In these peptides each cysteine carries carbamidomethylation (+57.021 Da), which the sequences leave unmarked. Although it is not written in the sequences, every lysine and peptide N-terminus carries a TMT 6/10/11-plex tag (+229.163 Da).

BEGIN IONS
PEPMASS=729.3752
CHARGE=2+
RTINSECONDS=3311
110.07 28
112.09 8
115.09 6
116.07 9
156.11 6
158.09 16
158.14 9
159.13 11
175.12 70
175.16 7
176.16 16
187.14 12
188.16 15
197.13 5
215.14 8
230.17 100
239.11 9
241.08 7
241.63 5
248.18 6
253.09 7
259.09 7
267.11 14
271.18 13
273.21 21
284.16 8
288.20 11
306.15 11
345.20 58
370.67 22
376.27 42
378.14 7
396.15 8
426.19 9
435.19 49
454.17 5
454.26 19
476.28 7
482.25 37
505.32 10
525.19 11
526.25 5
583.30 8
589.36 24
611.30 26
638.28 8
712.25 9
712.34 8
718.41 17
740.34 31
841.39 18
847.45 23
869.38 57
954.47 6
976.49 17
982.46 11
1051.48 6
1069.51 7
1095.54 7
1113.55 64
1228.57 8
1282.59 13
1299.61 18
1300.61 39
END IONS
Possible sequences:
* N(+0.98)HEEEISTLR (high)
PTMs: deamidation on N1
Elemental formula: C58[13C]4H101N16[15N]O23
Monoisotopic mass: 1456.7361 Da
Precursor mass error: -0.2 ppm
Matched intensity: 72%
Bonds covered: 8 of 9
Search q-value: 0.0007
From protein: Keratin, type I cytoskeletal 19 (KRT19, P08727)
Neutral mass: 1456.736 Da
Order taken from the database: S7-T8
Labelled peaks: y1 at 175.12 | y2 at 288.20 | y4 at 476.28 | y5 at 589.36 | y6 at 718.41 | y7 at 847.45 | y8 at 976.49 | y9 at 1113.55 | b1 at 345.20 | b2 at 482.25 | b3 at 611.30 | b4 at 740.34 | b5 at 869.38 | b5++ at 435.19 | b6 at 982.46 | y1-NH3 at 158.09 | y2-NH3 at 271.18 | y9-H2O at 1095.54 | b5-H2O++ at 426.19 | b7-H2O at 1051.48 | b7-H2O++ at 526.25 | a2 at 454.26 | a3 at 583.30 | a4 at 712.34 | a5 at 841.39 | a6 at 954.47 | TL-CO internal at 187.14 | TL-H2O internal at 197.13 | TL internal at 215.14 | HE-CO internal at 239.11 | EE-H2O internal at 241.08 | EE internal at 259.09 | HE internal at 267.11 | HEE-H2O internal at 378.14 | HEE internal at 396.15 | HEEE internal at 525.19 | immonium H at 110.07 | immonium R-NH3 at 112.09 | whole tag at 230.17

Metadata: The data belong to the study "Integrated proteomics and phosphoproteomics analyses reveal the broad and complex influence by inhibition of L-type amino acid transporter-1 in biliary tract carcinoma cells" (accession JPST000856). organism=Homo sapiens. Conditions of this sample: strain: KKU-213; material: biliary tract cancer cells; extract: whole proteome. Peptides were produced with trypsin as the protease. Tandem mass spectra were obtained on Q Exactive.